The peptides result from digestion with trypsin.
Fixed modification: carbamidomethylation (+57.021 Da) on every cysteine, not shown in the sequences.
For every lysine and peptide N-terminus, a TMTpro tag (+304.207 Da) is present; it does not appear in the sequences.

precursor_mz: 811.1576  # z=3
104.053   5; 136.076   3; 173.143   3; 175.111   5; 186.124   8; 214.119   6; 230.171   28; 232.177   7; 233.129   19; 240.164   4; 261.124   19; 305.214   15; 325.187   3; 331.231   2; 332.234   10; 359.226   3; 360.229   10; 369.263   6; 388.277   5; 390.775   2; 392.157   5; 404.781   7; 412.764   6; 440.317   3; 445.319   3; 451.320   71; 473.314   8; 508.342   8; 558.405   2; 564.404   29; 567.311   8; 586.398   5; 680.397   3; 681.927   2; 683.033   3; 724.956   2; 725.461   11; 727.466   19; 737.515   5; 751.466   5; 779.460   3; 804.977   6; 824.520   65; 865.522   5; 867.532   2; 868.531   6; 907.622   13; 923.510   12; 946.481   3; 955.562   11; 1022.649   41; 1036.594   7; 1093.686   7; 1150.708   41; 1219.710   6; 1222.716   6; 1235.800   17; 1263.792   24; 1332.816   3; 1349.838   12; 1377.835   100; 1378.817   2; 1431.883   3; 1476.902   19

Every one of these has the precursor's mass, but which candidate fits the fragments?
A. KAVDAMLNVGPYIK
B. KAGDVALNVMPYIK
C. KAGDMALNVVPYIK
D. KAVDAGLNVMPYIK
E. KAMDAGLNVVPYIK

Selected: D, KAVDAGLNVMPYIK.

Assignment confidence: 99%
Fragment assignments:
- b8+, 1377.835
- y1+, 451.320
- y4+, 824.520
- b4+, 1022.649
- b6+, 1150.708
- y2+, 564.404
- b7+, 1263.792
- int PY-CO, 233.129
- y3+, 727.466
- b9+, 1476.902
- int PY, 261.124
- a7+, 1235.800
- intact tag, 305.214
- b3+, 907.622
- a8+, 1349.838
- y5+, 955.562
- int NV-CO, 186.124
- b5+, 1093.686
- b2++, 404.781
- b1++, 369.263
- int NV, 214.119
- y4++, 412.764
- b1+, 737.515
- imm(M), 104.053
- imm(Y), 136.076